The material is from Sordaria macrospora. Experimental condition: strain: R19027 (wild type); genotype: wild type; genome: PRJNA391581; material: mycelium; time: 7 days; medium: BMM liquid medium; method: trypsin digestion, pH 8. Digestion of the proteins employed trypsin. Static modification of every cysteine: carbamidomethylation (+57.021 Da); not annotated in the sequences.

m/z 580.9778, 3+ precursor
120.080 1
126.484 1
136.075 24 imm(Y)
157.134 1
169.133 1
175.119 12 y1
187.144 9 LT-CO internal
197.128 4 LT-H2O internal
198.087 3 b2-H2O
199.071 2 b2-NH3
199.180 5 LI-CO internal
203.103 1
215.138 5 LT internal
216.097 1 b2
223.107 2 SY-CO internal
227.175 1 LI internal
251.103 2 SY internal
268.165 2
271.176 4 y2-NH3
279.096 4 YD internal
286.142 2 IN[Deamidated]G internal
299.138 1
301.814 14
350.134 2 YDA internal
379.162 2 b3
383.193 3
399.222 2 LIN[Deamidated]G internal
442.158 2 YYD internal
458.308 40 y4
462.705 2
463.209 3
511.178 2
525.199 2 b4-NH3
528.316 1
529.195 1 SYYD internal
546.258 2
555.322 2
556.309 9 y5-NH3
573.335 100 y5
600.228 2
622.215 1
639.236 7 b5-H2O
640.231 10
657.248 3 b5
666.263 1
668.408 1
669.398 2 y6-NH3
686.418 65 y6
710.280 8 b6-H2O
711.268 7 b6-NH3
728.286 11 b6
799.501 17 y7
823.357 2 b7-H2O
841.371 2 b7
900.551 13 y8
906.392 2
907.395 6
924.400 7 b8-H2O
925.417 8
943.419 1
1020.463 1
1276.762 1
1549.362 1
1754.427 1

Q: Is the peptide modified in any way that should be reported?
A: Yes, this peptide carries deamidation on N11.

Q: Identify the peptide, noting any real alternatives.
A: {"QSYYDALTLIN[Deamidated]GLLR": "firm"}

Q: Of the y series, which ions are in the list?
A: y1, y4, y5, y6, y7 and y8.

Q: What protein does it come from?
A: PCI domain-containing protein (SMACR_02340, A0A8S8ZYV4), residues 142 to 156.

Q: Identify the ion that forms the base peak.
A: The annotation at m/z 573.335 is y5, which stands for the last 5 residues (NGLLR), charge 1+.

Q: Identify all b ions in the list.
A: b2, b3, b5, b6 and b7.